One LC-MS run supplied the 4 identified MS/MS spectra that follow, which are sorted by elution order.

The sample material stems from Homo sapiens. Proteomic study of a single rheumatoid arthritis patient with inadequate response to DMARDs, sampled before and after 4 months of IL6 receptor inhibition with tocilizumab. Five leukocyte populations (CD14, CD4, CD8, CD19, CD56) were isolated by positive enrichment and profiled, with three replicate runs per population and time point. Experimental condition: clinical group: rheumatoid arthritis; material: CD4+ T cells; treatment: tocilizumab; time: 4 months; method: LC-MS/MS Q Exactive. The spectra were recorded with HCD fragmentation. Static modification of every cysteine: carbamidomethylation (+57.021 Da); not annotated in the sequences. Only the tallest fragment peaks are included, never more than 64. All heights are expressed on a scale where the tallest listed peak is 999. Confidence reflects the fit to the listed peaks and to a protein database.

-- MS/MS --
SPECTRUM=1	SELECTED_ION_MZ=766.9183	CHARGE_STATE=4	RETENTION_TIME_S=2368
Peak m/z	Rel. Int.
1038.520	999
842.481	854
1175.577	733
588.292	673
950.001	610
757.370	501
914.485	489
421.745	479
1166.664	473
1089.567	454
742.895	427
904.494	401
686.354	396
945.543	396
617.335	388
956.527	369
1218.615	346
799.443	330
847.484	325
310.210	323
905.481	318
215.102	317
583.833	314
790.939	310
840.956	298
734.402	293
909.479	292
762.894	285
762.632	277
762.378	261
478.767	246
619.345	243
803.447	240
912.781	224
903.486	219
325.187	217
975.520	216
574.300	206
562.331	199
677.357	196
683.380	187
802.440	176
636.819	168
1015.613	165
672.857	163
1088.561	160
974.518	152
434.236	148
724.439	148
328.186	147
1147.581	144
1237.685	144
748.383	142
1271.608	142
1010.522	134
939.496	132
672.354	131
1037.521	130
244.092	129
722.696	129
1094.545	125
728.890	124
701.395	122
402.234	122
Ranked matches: {"NELRVAPEEHPVLLTEAPLNPKANREK": "99%"}
Modified residues: none | Precursor mass error: -0.8 ppm | Backbone bonds with an ion: 14 of 26
Explained peaks: 244.092 is b2, 310.210 is int. PVL, 325.187 is int. PLN, 421.745 is y7^2+, 478.767 is y8^2+, 583.833 is y10^2+, 588.292 is b10^2+, 617.335 is y5, 636.819 is b11^2+, 683.380 is b6, 686.354 is b12^2+, 734.402 is y13^2+, 742.895 is b13^2+, 790.939 is y14^2+, 799.443 is b14^2+, 840.956 is b15-18^2+, 842.481 is y7, 847.484 is y15^2+, 905.481 is b16-18^2+, 909.479 is b8, 914.485 is b16^2+, 939.496 is y8-17, 945.543 is y17^2+, 950.001 is b17^2+, 956.527 is y8, 1010.522 is a9, 1038.520 is b9, 1147.581 is a10, 1166.664 is y10, 1175.577 is b10

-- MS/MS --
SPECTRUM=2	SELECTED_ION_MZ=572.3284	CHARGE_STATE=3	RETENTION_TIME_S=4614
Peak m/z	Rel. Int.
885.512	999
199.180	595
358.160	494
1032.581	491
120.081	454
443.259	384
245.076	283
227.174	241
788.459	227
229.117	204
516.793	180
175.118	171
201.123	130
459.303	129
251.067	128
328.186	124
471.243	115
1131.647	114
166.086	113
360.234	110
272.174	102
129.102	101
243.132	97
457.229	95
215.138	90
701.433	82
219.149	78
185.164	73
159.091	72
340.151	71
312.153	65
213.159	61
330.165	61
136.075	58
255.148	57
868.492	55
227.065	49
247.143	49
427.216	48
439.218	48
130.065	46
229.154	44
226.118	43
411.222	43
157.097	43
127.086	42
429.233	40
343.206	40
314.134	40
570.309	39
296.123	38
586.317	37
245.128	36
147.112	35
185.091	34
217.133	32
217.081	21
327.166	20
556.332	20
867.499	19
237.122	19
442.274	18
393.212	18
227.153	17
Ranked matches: {"ILEDLVFPSEIVGKR": "99%"}
Modified residues: none | Precursor mass error: -1.8 ppm | Backbone bonds with an ion: 10 of 14 | Source protein: Small ribosomal subunit protein eS7 (RPS7, P62081)
Explained peaks: 120.081 is imm F, 129.102 is int. VG-28, 157.097 is int. VG, 175.118 is y1, 185.091 is int. PS, 185.164 is int. LV-28, 199.180 is a2, 201.123 is int. DL-28, 213.159 is int. LV, 215.138 is int. LE-28, 217.081 is int. SE, 217.133 is int. FP-28, 219.149 is int. VF-28, 227.065 is int. ED-18, 227.174 is b2, 229.117 is int. DL, 243.132 is int. LE, 245.076 is int. ED, 245.128 is int. FP, 247.143 is int. VF, 296.123 is int. PSE-18, 312.153 is int. SEI-18, 314.134 is int. PSE, 328.186 is int. DLV, 330.165 is int. SEI, 340.151 is int. LED-18, 343.206 is y3-17, 358.160 is int. LED, 360.234 is y3, 427.216 is int. PSEI, 429.233 is int. SEIV, 442.274 is y4-17, 443.259 is y8^2+, 457.229 is int. EDLV, 459.303 is y4, 471.243 is b4, 516.793 is y9^2+, 701.433 is y6, 788.459 is y7, 867.499 is y8-18, 868.492 is y8-17, 885.512 is y8, 1032.581 is y9, 1131.647 is y10

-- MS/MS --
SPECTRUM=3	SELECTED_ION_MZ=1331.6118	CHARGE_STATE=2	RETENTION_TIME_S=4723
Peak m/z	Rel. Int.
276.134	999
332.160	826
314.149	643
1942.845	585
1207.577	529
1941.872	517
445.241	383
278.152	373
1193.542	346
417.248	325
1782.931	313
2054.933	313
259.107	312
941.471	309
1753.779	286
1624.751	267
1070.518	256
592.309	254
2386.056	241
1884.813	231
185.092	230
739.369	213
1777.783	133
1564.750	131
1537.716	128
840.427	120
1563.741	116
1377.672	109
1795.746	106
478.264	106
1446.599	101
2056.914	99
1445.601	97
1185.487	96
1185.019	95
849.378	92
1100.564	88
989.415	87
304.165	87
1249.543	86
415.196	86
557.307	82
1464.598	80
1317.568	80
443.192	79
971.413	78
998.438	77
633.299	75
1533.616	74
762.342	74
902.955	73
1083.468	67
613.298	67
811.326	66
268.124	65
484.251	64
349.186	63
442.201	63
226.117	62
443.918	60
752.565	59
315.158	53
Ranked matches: {"FQPSFLGMESCGIHETTFNSIMK via the M+1 peak": "90%"}
Modified residues: only the fixed ones | Backbone bonds with an ion: 16 of 22
Explained peaks: 185.092 is int. PS, 226.117 is int. QP, 259.107 is b2-17, 276.134 is b2, 278.152 is y2, 314.149 is int. PSF-18, 332.160 is int. PSF, 442.201 is b4-18, 443.192 is b4-17, 445.241 is int. PSFL, 478.264 is y4, 592.309 is y5, 633.299 is int. PSFLGM, 739.369 is y6, 840.427 is y7, 941.471 is y8, 971.413 is y17^2+, 1070.518 is y9, 1083.468 is b19-18^2+, 1185.019 is y21-17^2+, 1193.542 is y21^2+, 1207.577 is y10, 1249.543 is b22-17^2+, 1377.672 is y12, 1537.716 is y13, 1624.751 is y14, 1753.779 is y15, 1884.813 is y16, 1941.872 is y17, 2054.933 is y18, 2386.056 is y21

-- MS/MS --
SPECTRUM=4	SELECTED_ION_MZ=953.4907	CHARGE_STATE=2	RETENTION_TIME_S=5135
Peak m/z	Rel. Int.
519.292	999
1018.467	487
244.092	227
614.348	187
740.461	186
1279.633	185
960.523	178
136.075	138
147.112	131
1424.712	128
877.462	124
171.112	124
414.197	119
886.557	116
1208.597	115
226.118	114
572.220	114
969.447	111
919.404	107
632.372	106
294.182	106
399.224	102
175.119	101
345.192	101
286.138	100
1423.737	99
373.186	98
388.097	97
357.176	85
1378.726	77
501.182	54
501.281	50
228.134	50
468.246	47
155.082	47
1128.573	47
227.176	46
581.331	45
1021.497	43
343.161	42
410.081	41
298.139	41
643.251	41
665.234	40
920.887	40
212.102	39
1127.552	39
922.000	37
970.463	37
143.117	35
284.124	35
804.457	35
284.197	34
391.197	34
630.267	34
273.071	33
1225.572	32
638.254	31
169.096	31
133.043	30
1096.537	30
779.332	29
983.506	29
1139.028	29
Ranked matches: {"IGLDQVAGMSETALPGAFK via the M+1 peak": "90%"}
Modified residues: none | Backbone bonds with an ion: 10 of 18 | Source protein: Myosin-9 (MYH9, P35579)
Explained peaks: 143.117 is a2, 147.112 is y1, 171.112 is b2, 226.118 is int. PGA, 228.134 is int. VAG, 284.197 is b3, 286.138 is int. GLD, 294.182 is y2, 343.161 is int. DQV, 357.176 is int. LDQ, 373.186 is int. PGAF, 399.224 is b4, 414.197 is int. GLDQ, 519.292 is y5, 632.372 is y6, 804.457 is y8, 1208.597 is y12, 1279.633 is y13